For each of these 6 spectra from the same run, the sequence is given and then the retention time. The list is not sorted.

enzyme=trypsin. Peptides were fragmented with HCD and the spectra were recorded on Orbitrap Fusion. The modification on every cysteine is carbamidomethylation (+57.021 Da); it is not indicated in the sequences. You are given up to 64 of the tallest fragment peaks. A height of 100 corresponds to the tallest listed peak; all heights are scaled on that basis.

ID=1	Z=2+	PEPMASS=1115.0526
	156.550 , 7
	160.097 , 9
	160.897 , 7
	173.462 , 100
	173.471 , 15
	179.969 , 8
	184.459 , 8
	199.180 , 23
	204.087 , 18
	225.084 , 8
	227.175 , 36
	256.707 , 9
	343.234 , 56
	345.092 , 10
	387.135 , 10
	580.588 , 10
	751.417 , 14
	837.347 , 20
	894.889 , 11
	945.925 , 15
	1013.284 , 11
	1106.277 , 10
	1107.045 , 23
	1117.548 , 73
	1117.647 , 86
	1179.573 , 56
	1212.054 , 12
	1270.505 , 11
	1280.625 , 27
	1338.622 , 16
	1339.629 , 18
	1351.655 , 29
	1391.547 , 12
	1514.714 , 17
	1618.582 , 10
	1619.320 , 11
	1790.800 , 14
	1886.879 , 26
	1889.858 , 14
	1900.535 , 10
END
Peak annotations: 343.234: y3, 1179.573: y10, 227.175: b2, 1351.655: y12, 1280.625: y11, 1886.879: b16, 199.180: a2, 1514.714: y13, 751.417: y6, 1889.858: y16, 894.889: y15^2
Hits: {"LLLTNCYATPSEDRHDPVK": "confident"}
Retention time: 30.9 min

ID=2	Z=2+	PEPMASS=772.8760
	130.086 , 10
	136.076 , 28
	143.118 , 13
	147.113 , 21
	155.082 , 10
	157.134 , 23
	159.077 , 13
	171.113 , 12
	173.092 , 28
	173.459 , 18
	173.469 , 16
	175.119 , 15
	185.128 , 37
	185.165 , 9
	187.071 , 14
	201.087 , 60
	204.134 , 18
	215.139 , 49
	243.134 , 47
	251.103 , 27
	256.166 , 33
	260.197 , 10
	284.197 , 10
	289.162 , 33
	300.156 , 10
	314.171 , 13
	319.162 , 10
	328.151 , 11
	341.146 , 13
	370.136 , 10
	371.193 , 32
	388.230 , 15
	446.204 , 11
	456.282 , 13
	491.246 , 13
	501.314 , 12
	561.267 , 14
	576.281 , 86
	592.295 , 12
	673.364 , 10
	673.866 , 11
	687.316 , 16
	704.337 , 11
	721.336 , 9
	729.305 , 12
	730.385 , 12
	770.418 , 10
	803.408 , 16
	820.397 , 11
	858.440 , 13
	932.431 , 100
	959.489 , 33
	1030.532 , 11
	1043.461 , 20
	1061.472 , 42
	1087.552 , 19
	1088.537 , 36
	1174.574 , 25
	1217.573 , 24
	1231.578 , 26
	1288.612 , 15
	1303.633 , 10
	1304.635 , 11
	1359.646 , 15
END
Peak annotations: 932.431: y9, 201.087: b2, 1061.472: y10, 371.193: b4, 173.092: a2, 1231.578: y12, 147.113: y1, 1043.461: y10-H2O, 204.134: y2, 314.171: b3, 491.246: y5, 341.146: internal PDQ, 592.295: y6, 130.086: y1-NH3, 300.156: internal ELG, 319.162: y3, 284.197: internal LGI
Hits: {"AELGIEPDQTTADGK": "confident"}
Retention time: 26.1 min

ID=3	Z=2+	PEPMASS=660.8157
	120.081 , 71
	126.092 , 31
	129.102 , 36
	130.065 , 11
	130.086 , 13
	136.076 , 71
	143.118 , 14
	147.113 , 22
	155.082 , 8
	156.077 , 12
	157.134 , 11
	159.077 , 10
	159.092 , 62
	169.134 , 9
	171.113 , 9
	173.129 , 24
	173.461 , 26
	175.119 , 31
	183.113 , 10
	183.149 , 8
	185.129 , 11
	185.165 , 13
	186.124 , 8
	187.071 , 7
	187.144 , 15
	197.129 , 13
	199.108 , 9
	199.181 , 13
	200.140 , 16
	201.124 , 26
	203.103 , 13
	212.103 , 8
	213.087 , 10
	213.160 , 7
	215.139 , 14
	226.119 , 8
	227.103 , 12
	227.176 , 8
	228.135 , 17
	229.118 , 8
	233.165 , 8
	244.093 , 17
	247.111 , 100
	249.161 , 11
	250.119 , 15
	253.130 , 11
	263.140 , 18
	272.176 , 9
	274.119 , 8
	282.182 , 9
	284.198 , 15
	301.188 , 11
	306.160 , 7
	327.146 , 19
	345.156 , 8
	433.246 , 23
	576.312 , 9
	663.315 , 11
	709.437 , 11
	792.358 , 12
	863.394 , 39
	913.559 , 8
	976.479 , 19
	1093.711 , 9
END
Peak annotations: 159.092: imm W, 863.394: y7, 175.119: y1, 327.146: b3-H2O, 976.479: y8, 792.358: y6, 663.315: y5, 159.077: b2, 345.156: b3, 306.160: y2
Hits: {"ASWLAEVEEMR": "confident"}
Retention time: 67.7 min

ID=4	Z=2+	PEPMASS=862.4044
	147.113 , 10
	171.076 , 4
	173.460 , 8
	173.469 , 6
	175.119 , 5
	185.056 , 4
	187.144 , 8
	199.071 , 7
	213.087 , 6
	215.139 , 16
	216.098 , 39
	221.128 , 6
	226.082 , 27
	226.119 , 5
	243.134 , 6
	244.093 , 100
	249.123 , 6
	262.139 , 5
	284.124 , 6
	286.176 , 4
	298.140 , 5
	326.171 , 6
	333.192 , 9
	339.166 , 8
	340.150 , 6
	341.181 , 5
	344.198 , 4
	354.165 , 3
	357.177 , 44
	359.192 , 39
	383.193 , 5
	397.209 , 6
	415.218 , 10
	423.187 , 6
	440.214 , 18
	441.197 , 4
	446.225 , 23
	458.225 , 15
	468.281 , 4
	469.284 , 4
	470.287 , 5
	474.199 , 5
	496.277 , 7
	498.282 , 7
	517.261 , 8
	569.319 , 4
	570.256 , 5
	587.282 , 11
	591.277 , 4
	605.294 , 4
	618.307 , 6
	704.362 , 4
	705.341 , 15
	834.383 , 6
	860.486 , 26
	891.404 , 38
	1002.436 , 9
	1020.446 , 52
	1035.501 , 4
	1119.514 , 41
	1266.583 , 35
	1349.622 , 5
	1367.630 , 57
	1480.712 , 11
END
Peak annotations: 244.093: b2, 1367.630: y13, 1020.446: y10, 357.177: b3, 1119.514: y11, 216.098: a2, 359.192: y3, 891.404: y9, 1266.583: y12, 226.082: b2-H2O, 446.225: y4, 440.214: b4-H2O, 215.139: internal IT, 458.225: b4, 705.341: y7, 587.282: b5-H2O, 1480.712: y14, 147.113: y1, 1002.436: b9-NH3, 187.144: internal IT-CO, 517.261: y5, 339.166: b3-H2O, 213.087: internal PD, 618.307: y6, 249.123: internal TF, 834.383: y8, 221.128: internal TF-CO, 243.134: internal EI, 340.150: b3-NH3, 341.181: y3-H2O, 1349.622: y13-H2O, 262.139: y2, 441.197: b4-NH3, 704.362: b6, 605.294: b5
Hits: {"NEITFVEGESTASPDK": "confident"}
Retention time: 38.4 min

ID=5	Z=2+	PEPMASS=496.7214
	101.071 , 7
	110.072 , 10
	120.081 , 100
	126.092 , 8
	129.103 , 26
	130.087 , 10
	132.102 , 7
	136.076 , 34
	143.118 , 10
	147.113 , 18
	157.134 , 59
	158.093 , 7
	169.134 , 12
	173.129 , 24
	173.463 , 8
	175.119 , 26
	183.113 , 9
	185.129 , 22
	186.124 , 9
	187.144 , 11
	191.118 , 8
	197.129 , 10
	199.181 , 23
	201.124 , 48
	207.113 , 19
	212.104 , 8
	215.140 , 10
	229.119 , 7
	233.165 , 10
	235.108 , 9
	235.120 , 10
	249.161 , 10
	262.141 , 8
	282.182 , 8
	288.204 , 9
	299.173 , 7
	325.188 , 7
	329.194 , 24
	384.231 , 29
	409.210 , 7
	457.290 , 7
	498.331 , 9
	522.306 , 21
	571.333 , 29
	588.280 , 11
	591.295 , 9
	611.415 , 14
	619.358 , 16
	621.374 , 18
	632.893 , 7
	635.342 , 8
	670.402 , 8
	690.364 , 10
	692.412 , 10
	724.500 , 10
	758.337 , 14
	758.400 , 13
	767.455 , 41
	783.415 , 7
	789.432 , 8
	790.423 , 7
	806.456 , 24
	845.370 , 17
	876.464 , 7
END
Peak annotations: 120.081: imm F, 129.103: y1-H2O, 207.113: a2, 147.113: y1, 845.370: y7, 758.337: y6, 130.087: y1-NH3, 235.108: b2, 262.141: y2, 409.210: y3
Hits: {"FSSFDFDK": "confident"}
Further peaks fit a co-eluting peptide: ISVVEVMGR (2+), giving 175.119: y1, 201.124: b2, 591.295: y5, 690.364: y6, 789.432: y7, 876.464: y8
Retention time: 38.4 min

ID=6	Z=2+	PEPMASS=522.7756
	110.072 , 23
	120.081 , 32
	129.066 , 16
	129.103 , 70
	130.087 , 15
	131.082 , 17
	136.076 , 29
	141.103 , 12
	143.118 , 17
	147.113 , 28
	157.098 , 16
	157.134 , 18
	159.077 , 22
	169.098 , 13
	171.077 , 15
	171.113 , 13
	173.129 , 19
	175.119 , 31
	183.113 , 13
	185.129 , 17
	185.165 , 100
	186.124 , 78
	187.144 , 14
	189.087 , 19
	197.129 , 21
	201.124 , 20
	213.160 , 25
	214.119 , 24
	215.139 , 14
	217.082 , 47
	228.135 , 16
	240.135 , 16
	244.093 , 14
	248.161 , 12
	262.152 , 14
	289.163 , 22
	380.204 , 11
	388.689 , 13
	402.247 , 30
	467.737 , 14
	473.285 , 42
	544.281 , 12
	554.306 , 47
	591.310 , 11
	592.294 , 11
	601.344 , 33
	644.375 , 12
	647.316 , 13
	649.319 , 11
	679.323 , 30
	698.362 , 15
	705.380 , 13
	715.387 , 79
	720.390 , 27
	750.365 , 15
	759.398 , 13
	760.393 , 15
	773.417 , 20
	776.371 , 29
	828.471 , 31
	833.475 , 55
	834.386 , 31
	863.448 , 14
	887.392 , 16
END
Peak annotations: 715.387: y6, 217.082: b2, 473.285: y4, 601.344: y5, 828.471: y7, 175.119: y1, 402.247: y3, 289.163: y2, 189.087: a2, 698.362: y6-NH3
Hits: {"TDINQALNR": "confident"}
Retention time: 17.4 min